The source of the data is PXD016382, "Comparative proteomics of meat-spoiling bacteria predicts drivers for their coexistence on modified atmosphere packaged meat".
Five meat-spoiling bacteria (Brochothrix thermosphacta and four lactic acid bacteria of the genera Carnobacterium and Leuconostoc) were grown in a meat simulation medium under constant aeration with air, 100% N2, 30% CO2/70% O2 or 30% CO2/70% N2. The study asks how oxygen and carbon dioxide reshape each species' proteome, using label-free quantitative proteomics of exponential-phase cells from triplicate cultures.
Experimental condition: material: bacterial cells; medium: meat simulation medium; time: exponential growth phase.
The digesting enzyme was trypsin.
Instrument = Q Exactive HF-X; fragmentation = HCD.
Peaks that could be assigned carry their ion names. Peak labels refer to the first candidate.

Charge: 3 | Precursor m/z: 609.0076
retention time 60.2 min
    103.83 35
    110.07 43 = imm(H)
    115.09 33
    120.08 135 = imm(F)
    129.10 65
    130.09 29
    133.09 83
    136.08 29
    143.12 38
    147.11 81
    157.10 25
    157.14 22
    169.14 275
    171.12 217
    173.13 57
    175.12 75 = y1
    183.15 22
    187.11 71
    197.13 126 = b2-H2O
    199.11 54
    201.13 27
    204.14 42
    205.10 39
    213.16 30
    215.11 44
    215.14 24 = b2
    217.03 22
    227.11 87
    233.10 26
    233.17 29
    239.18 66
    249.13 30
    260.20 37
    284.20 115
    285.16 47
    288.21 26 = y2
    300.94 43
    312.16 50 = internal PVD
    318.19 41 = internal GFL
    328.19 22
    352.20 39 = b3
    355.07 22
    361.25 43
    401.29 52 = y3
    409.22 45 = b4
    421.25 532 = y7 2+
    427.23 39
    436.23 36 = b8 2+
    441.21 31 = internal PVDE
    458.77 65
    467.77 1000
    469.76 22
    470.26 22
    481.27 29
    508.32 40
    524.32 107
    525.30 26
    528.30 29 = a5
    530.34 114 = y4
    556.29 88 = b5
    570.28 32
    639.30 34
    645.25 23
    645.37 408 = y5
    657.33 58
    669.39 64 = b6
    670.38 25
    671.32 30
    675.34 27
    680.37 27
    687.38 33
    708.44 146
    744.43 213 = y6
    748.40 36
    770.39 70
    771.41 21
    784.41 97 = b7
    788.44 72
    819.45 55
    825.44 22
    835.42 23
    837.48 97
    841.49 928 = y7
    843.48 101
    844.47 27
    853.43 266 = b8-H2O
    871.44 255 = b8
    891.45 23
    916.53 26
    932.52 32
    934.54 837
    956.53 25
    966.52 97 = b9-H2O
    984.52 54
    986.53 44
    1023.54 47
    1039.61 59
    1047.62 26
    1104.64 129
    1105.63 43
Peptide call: LTHGFLDSIPVDEILR
Chance of being right: 0.99
Lower-ranked matches: none found
Modified residues: none; Molecular formula: C83H133N21O25; Bonds covered: 14 of 15; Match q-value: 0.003; Measured neutral mass: 1824.001 Da; Termini: one end was not made by the enzyme; Residues whose order the peaks leave open: L1-T2